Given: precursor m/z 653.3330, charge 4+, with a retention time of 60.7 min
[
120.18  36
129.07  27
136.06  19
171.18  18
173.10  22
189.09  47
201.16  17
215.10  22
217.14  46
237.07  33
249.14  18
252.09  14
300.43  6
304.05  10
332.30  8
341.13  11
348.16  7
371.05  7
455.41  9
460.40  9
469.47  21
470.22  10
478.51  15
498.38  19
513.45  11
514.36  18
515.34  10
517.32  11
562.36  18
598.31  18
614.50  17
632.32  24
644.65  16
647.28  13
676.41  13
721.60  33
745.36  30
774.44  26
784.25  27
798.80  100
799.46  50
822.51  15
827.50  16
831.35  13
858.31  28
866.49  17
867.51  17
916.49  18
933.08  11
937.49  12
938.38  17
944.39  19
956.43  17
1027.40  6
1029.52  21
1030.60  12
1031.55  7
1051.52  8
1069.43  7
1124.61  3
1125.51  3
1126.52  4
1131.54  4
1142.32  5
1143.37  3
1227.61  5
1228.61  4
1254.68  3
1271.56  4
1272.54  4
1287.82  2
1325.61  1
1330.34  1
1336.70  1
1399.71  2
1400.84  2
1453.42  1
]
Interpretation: SEMTPREIVSELDKHIIGQDNAK
Confidence: almost certain, 99%
Elemental formula: C110H184N32O39S
Calculated mass: 2609.3119 Da
Precursor error: -3.5 ppm
Matched intensity: 41%
Bond coverage: 13 of 22
Precursor neutral mass: 2609.303 Da
Residues the ladder does not order: S1-E2, P5-E7, S10-E11, L12-D13, G18-D20, N21-K23
What each peak is:
129.07 → y1-H2O
189.09 → a2
201.16 → y2-NH3
217.14 → b2
332.30 → y3
348.16 → b3
498.38 → y9(2+)
562.36 → y10(2+)
632.32 → y6
676.41 → y12(2+)
721.60 → y19(3+)
745.36 → y7
784.25 → y14(2+)
798.80 → y21(3+) or b21(3+)
831.35 → b7
858.31 → y8
916.49 → a8
944.39 → b8

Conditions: Peptides were produced with trypsin as the protease. Recorded with HCD fragmentation (instrument: Orbitrap Fusion). Low-resolution MS/MS; allow 0.5 m/z on fragment masses.